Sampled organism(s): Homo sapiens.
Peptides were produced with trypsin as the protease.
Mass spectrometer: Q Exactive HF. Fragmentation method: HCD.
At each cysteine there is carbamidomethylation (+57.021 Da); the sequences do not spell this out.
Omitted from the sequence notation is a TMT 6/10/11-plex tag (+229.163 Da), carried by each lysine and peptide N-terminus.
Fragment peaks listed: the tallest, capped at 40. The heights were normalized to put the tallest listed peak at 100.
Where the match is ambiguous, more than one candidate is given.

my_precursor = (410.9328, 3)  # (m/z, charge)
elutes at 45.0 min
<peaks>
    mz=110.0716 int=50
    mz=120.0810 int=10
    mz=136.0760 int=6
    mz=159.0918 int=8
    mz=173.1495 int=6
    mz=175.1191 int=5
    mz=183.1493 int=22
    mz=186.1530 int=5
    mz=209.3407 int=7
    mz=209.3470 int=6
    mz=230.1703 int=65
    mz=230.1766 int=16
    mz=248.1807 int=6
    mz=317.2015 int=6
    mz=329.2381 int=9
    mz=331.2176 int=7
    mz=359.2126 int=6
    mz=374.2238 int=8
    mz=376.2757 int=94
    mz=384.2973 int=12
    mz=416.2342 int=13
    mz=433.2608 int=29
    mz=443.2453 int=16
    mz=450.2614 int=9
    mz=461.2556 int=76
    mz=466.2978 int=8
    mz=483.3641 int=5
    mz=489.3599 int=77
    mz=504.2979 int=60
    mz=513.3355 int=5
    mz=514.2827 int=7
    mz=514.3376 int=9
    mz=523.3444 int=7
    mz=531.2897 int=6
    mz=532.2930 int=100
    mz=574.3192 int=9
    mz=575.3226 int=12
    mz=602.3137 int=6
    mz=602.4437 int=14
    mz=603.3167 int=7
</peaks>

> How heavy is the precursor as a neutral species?
Neutral mass: 1229.777 Da; formula: (m/z − 1.00728) × 3.

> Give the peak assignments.
230.17: intact tag, 317.20: b1, 374.22: b2, 376.28: y1, 433.26: a3, 443.25: b3-H2O, 461.26: b3, 489.36: y2, 504.30: a4, 514.28: b4-H2O, 532.29: b4, 602.44: y3

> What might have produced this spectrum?
SGSAPILK (confidence 99%)